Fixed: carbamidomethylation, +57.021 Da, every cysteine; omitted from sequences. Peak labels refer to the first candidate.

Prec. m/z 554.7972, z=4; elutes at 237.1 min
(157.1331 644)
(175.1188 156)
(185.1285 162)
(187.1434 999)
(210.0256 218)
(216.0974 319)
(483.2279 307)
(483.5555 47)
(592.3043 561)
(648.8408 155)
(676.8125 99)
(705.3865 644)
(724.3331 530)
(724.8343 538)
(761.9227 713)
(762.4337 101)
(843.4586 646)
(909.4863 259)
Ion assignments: 175.1188 [y1 +R]; 592.3043 [y10^2]; 648.8408 [y11^2 +L]; 705.3865 [y12^2 +L]; 761.9227 [y13^2 +L]; 185.1285 [b2 +AL]; 157.1331 [a2]; 216.0974 [internal TN]
First choice: ALTNMYLLLHLMDRDLAGR
Est. probability: 90%
Formula: C97H162N28O27S2 | Theoretical neutral mass: 2215.1606 Da | Precursor error: -0.4 ppm | Matched intensity: 47% | From protein: Chromosome partitioning protein ParA (PP_0693, Q88Q05) | Position in protein: 838-856 | Species: Pseudomonas putida | Residues the ladder does not order: A1-L2, T3-Y6, H10-G18

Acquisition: Source organism: Pseudomonas putida KT2440. Sample details: strain: PaW85 (KT2440 isogenic); material: whole cells; genotype: wild type; medium: M9 glucose + casamino acids; time: mid-log phase. Protein cleavage by trypsin. Analysis was carried out on LTQ Orbitrap XL.